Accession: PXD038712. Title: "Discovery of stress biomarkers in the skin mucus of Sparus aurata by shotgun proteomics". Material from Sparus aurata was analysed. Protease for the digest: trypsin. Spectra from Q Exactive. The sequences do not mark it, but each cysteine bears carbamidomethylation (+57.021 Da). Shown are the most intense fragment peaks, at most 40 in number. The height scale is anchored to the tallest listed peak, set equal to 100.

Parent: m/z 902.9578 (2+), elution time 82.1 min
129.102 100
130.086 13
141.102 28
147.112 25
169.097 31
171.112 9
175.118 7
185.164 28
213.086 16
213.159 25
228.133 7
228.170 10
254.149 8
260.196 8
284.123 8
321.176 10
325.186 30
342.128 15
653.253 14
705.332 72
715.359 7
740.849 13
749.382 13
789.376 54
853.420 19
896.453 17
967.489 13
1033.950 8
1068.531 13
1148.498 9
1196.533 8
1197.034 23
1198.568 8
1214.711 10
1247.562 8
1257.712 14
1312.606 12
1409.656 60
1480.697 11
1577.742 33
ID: VKPAPDETAFSECLLK, 99%
Molecular formula: C80H129N19O26S; Precursor mass error: -3.7 ppm; Share of listed intensity explained: 71%; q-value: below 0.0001; Measured neutral mass: 1803.901 Da; Order taken from the database: D6-E7, S11-L14
What each peak is:
ion	m/z
y_1-H2O	129.102
y_1-NH3	130.086
PA-CO internal	141.102
y_1	147.112
PA internal	169.097
PD internal	213.086
b_2	228.170
y_2	260.196
APD internal	284.123
PDE internal	342.128
y_12(2+)	705.332
y_13(2+)	740.849
y_6	749.382
y_14(2+)	789.376
y_15(2+)	853.420
y_7	896.453
y_8	967.489
y_9	1068.531
y_11	1312.606
y_12	1409.656
y_13	1480.697
y_14	1577.742